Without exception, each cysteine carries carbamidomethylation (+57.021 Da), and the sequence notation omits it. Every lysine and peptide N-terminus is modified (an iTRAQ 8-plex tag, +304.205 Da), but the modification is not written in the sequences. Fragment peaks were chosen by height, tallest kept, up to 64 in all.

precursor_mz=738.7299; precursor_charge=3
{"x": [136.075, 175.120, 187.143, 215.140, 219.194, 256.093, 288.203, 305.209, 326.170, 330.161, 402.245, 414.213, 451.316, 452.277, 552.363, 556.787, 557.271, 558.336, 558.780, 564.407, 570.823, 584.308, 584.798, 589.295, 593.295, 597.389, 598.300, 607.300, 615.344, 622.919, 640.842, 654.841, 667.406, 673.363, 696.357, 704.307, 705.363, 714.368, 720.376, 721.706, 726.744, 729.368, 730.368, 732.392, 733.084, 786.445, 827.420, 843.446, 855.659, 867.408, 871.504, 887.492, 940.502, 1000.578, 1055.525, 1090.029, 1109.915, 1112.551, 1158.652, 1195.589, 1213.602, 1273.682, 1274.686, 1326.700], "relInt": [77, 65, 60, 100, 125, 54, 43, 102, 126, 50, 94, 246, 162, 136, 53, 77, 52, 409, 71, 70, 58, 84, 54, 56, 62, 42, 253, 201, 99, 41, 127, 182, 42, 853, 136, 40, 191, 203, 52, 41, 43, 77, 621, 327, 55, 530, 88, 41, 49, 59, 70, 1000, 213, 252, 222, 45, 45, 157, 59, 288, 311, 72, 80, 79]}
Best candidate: FYDPLDGTLTLDGVDLR
Chance of being right: 99%
Theoretical neutral mass: 2213.1523 Da
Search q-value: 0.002
Observed mass: 2213.168 Da
Fragment annotation: imm Y = 136.08 | y1 = 175.12 | y2 = 288.20 | intact tag = 305.21 | int(DPL) = 326.17 | b1 = 452.28 | b2 = 615.34 | b3 = 730.37 | b4 = 827.42 | b5 = 940.50 | b6 = 1055.53 | b7 = 1112.55 | b8-H2O = 1195.59 | b8 = 1213.60 | b9 = 1326.70

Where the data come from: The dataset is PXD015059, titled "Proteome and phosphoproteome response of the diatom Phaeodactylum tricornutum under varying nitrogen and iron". The sample was obtained from Phaeodactylum tricornutum. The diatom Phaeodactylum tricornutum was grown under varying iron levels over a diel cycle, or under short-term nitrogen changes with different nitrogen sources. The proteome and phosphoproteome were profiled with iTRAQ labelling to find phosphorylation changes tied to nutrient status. Recorded for this sample: material: cells. The proteins had been digested by trypsin. Recorded on LTQ Orbitrap Velos.